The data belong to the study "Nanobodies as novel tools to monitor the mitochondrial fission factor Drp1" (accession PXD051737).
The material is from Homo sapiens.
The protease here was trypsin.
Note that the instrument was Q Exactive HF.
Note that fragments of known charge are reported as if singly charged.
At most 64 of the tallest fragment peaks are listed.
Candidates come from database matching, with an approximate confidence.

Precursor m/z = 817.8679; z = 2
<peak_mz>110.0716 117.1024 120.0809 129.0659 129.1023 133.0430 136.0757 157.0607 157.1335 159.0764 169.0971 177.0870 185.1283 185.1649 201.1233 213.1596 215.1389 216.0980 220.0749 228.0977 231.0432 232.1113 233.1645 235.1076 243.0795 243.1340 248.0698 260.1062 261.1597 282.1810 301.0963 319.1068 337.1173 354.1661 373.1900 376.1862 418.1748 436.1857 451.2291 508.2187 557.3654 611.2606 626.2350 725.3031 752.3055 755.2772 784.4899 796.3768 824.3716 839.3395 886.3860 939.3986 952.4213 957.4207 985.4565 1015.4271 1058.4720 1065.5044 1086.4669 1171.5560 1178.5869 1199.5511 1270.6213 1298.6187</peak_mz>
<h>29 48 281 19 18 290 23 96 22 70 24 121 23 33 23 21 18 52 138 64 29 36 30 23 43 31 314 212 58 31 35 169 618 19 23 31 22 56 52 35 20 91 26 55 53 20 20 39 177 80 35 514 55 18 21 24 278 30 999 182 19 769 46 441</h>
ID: ALEHC(cam)GGVDFLVC(cam)SA 99%
Calculated mass: 1633.7229 Da
Matched intensity: 86%
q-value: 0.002
Protein: Dehydrogenase/reductase SDR family member 2, mitochondrial (DHRS2, Q13268)
Cleavage: one end was not made by the enzyme
Order not fixed by the main ion series: A1-L2, E3-H4, S14-A15
Peak identities: imm. H (110.0716), imm. F (120.0809), imm. C(cam) (133.0430), a2 (157.1335), y2-H2O (159.0764), y2 (177.0870), b2 (185.1283), internal LV-CO (185.1649), internal LV (213.1596), internal LE-CO (215.1389), internal C(cam)S-CO (220.0749), internal VC(cam)-CO (232.1113), internal FL-CO (233.1645), internal LE (243.1340), internal C(cam)S (248.0698), internal VC(cam) (260.1062), internal FL (261.1597), y3-H2O (319.1068), y3 (337.1173), internal LVC(cam) (373.1900), internal DFL (376.1862), y4-H2O (418.1748), y4 (436.1857), b4 (451.2291), b5 (611.2606), b7 (725.3031), a8 (796.3768), b8 (824.3716), b9 (939.3986), a10 (1058.4720), b10 (1086.4669), a11 (1171.5560), b11 (1199.5511), a12 (1270.6213), b12 (1298.6187)